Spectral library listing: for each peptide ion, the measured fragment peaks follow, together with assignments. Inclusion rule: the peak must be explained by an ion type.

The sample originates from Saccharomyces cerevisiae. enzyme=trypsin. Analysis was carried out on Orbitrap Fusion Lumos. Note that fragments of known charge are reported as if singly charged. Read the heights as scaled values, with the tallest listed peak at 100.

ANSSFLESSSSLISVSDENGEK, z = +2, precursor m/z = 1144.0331
186.087	7	b2+
273.118	6	b3+
322.139	6	internal SSF
333.176	9	y3+
342.141	4	b4-H2O+
430.196	5	y4-NH3+
447.220	14	y4+
479.226	5	a5+
489.211	8	b5-H2O+
507.222	7	b5+
576.263	16	y5+
602.294	5	b6-H2O+
691.291	13	y6+
732.322	6	b7-NH3+
749.354	5	b7+
761.297	12	y7-NH3+
778.322	63	y7+
877.393	23	y8+
946.412	7	y9-H2O+
947.392	5	y9-NH3+
964.423	100	y9+
1077.507	43	y10+
1190.592	21	y11+
1277.623	26	y12+
1346.636	6	y13-H2O+
1364.656	29	y13+
1451.689	36	y14+
1538.722	52	y15+
1649.752	9	y16-H2O+
1667.762	34	y16+
1780.852	15	y17+
Confidence: 99%